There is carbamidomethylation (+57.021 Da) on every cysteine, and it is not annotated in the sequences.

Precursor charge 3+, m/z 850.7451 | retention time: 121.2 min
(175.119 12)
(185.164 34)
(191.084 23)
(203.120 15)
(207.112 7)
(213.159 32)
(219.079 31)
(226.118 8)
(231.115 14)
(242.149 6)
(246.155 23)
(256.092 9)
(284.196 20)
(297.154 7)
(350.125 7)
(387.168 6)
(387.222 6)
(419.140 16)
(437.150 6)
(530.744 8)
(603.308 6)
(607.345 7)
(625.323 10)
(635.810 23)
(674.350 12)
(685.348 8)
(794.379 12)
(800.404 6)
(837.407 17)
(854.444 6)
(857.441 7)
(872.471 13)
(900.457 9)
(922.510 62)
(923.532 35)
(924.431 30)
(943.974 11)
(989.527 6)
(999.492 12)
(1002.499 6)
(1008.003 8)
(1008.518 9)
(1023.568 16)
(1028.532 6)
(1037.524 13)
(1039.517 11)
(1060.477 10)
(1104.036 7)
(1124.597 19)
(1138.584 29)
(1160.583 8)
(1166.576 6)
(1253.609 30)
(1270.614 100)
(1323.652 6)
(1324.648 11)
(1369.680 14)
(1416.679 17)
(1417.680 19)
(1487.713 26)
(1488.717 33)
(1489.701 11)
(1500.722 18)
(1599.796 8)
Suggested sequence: SMMSVQSSLVMVPIHEFGNEATR [0.99]
Mods: none; Error: +2.3 ppm; Explained intensity: 35%; Bonds covered: 13 of 22; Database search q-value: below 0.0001; Protein: glutaryl-CoA dehydrogenase (ETF) (gcdH, Q9I671); Protein positions: 99-121; Measured neutral mass: 2549.213 Da; Order taken from the database: S1-M2, S8-L9, P13-I14, H15-E16, F17-T22
Fragment matches: 175.119 y1, 191.084 a2, 219.079 b2, 350.125 b3, 387.222 internal-SSLV, 419.140 b4-H2O, 437.150 b4, 530.744 y9²⁺, 635.810 y11²⁺, 685.348 y12²⁺, 794.379 y7, 800.404 y14²⁺, 900.457 y16²⁺, 943.974 y17²⁺, 999.492 y18-NH3²⁺, 1008.003 y18²⁺, 1060.477 y9, 1166.576 y21²⁺, 1270.614 y11, 1369.680 y12, 1500.722 y13, 1599.796 y14
Probable co-eluting peptide: VAASPQAPALTFAGQTLSYAELDAR, charge 3, m/z 850.11; its peaks: 242.149 b3, 246.155 y2, 603.308 y5, 674.350 y6, 837.407 y7, 1037.524 y9, 1323.652 y12

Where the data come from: Derived from Pseudomonas aeruginosa PAO1. Sample conditions: strain: PAO1; material: cell lysate; medium: iron-starvation medium. Proteolytic enzyme: trypsin. The peptides were measured on Q Exactive.